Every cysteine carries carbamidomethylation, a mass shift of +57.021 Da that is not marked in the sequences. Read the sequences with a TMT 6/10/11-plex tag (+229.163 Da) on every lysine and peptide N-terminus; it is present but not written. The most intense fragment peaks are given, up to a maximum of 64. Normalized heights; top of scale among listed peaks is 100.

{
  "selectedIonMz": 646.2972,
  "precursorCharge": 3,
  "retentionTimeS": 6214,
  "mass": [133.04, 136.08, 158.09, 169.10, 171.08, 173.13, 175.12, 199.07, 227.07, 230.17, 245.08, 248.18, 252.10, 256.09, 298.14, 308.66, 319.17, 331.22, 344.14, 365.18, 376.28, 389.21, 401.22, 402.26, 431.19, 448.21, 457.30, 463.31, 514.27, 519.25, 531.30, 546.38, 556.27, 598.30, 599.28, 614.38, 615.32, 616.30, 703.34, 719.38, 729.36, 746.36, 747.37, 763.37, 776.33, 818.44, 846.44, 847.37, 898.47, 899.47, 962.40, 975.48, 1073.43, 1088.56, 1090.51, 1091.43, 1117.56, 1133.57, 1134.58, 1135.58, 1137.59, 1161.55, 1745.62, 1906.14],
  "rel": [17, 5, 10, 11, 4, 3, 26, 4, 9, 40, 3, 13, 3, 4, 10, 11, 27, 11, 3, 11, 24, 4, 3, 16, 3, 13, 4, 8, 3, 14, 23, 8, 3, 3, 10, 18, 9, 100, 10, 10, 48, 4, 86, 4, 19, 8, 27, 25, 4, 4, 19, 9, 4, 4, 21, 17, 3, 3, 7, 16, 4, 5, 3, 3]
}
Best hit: TAEDTVEDACPAEGSR (firm)
Formula: C74[13C]4H126N21[15N]O33S
Theoretical neutral mass: 1935.8683 Da
Precursor error: +0.8 ppm
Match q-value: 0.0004
Source protein: Tectonin beta-propeller repeat-containing protein 1 (TECPR1, Q7Z6L1)
Residues: 453-468
Precursor neutral mass: 1935.870 Da
Residues whose order the peaks leave open: D4-T5, G14-S15
Peak identities:
- y1, 175.12
- y3, 319.17
- y4, 448.21
- y5, 519.25
- y6, 616.30
- y6^2+, 308.66
- y7, 776.33
- y8, 847.37
- y9, 962.40
- b1, 331.22
- b2, 402.26
- b3, 531.30
- b5, 747.37
- b6, 846.44
- b7, 975.48
- b8, 1090.51
- b9, 1161.55
- y1-NH3, 158.09
- y4-NH3, 431.19
- y6-H2O, 598.30
- y6-NH3, 599.28
- y10-H2O, 1073.43
- b5-H2O, 729.36
- a5, 719.38
- a6, 818.44
- int(PA), 169.10
- int(ED-H2O), 227.07
- int(ED), 245.08
- int(PAE), 298.14
- int(VED), 344.14
- imm(C(cam)), 133.04
- cleaved tag, 230.17

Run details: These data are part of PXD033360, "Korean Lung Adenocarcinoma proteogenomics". Source species: Homo sapiens. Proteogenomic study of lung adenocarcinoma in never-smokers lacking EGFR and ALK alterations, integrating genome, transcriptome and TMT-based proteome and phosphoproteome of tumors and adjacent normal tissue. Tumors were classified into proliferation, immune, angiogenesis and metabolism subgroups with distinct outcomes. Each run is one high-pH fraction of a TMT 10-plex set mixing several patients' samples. Recorded for this sample: material: lung tissue; clinical group: never-smoker lung adenocarcinoma without EGFR or ALK alteration; extract: tryptic peptides, high-pH reversed-phase fraction, global proteome; fraction: 14. Cleaved with trypsin. Instrument: Q Exactive (fragmentation by HCD).